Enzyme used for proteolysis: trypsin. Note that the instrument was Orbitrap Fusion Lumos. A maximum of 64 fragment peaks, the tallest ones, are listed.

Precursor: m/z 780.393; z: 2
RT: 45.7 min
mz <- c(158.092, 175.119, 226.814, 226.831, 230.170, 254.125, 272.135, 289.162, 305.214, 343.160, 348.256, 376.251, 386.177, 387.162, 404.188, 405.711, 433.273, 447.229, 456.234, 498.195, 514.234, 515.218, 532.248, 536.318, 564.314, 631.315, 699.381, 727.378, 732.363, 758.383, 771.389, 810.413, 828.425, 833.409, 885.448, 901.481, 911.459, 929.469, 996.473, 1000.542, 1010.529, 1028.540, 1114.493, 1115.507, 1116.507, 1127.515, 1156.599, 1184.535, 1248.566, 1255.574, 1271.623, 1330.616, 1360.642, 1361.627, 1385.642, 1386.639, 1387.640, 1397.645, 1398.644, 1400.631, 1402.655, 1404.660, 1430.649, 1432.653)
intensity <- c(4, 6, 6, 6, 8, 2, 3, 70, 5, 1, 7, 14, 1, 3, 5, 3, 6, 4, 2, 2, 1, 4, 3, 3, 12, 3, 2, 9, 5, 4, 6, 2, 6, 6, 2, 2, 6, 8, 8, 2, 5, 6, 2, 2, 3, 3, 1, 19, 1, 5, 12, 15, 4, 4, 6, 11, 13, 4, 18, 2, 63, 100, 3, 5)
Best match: [TMTpro]-AGMYTTVQDGGR
P(correct): 99%
Competing matches: -
Modified residues: a TMTpro tag on the N-terminus
Molecular formula: C59[13C]7H107N17[15N]2O22S
Backbone bonds with an ion: 10 of 11
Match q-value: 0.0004
Peak assignments: 158.09: y1-NH3; 175.12: y1; 272.14: y3-NH3; 289.16: y3; 305.21: whole tag; 343.16: int VQD; 348.26: a1; 376.25: b1; 386.18: y4-H2O; 387.16: y4-NH3; 404.19: y4; 433.27: b2; 514.23: y5-H2O; 515.22: y5-NH3; 532.25: y5; 536.32: a3; 564.31: b3; 631.32: y6; 699.38: a4; 727.38: b4; 732.36: y7; 771.39: precursor-H2O^2; 810.41: b5-H2O; 828.43: b5; 833.41: y8; 901.48: a6; 911.46: b6-H2O; 929.47: b6; 996.47: y9; 1000.54: a7; 1010.53: b7-H2O; 1028.54: b7; 1127.52: y10; 1156.60: b8; 1184.54: y11; 1271.62: b9